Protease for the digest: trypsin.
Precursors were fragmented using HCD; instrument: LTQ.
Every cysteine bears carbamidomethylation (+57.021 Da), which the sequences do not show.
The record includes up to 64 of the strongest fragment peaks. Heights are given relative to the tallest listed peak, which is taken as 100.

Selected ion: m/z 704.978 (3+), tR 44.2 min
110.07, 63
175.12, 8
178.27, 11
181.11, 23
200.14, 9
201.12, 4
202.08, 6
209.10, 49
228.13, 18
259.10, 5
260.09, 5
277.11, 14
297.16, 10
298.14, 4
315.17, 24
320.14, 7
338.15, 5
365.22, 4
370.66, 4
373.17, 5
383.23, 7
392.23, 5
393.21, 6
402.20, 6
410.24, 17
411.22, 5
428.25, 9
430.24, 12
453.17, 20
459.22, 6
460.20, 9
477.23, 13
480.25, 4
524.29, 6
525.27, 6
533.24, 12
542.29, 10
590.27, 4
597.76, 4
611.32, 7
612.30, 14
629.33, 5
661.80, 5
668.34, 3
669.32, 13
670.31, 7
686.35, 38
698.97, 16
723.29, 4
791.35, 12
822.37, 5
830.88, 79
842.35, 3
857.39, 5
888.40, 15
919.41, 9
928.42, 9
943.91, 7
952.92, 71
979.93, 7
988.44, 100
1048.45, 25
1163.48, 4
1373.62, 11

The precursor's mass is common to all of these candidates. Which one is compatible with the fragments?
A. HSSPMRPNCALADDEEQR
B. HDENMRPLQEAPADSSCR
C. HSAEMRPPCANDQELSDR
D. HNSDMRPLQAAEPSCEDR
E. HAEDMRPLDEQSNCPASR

Option E: HAEDMRPLDEQSNCPASR.

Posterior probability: 0.99
Interpreted peaks: 175.12 -> y(1); 430.24 -> y(4); 590.27 -> y(5); 791.35 -> y(7); 919.41 -> y(8); 460.20 -> y(8) 2+; 1048.45 -> y(9); 1163.48 -> y(10); 1373.62 -> y(12); 830.88 -> y(14) 2+; 888.40 -> y(15) 2+; 952.92 -> y(16) 2+; 988.44 -> y(17) 2+; 209.10 -> b(2); 338.15 -> b(3); 453.17 -> b(4); 370.66 -> b(6) 2+; 533.24 -> b(9) 2+; 597.76 -> b(10) 2+; 661.80 -> b(11) 2+; 842.35 -> b(14) 2+; 822.37 -> y(14)-NH3 2+; 943.91 -> y(16)-H2O 2+; 979.93 -> y(17)-NH3 2+; 320.14 -> b(3)-H2O; 723.29 -> b(6)-NH3; 181.11 -> a(2); 698.97 -> precursor-H2O 3+; 202.08 -> int(SN); 110.07 -> immonium H